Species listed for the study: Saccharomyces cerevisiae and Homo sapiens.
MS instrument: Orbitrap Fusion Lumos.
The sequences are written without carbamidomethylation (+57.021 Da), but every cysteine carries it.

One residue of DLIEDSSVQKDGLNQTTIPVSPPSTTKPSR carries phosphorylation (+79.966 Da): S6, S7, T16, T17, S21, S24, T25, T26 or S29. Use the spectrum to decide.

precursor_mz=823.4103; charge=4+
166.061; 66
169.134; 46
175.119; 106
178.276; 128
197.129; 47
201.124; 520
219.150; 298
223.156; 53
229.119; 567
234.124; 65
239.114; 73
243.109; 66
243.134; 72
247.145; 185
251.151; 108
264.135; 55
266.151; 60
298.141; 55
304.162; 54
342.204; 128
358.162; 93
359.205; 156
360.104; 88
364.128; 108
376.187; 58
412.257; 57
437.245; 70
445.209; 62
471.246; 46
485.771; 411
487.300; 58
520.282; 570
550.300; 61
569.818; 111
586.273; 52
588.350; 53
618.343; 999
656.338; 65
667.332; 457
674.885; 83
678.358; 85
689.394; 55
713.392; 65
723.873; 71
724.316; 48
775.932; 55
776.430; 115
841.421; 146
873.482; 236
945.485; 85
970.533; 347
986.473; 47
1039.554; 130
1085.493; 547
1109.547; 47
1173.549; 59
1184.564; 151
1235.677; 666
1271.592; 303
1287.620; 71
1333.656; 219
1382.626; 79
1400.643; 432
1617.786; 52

The position is S21, as in DLIEDSSVQKDGLNQTTIPVS[Phospho]PPSTTKPSR. Checked against y9²⁺ at 485.771, y8 at 873.482 and y9 at 970.533: S21 fits, no fit for S24. Compatible with y12²⁺ at 667.332, y13²⁺ at 723.873 and y12 at 1333.656: S21. Not compatible: T17. With the modification on S21 there is a fit to y9²⁺ at 485.771, y8 at 873.482 and y9 at 970.533; with it on T25 there is not.

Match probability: 0.99
Annotated peaks:
169.134  internal PV-CO
175.119  y1
197.129  internal PV
201.124  a2
229.119  b2
243.109  internal NQ
243.134  internal IE
342.204  b3
358.162  internal IED
359.205  y3
364.128  internal PVS[Phospho]
437.245  y8²⁺
445.209  internal NQTT
471.246  b4
485.771  y9²⁺
487.300  y4
520.282  y10-H3PO4²⁺
569.818  y11-H3PO4²⁺
586.273  b5
588.350  y5
618.343  y12-H3PO4²⁺
667.332  y12²⁺
674.885  y13-H3PO4²⁺
689.394  y6
723.873  y13²⁺
775.932  y15-H3PO4²⁺
776.430  y7
873.482  y8
970.533  y9
1039.554  y10-H3PO4
1235.677  y12-H3PO4
1287.620  b12
1333.656  y12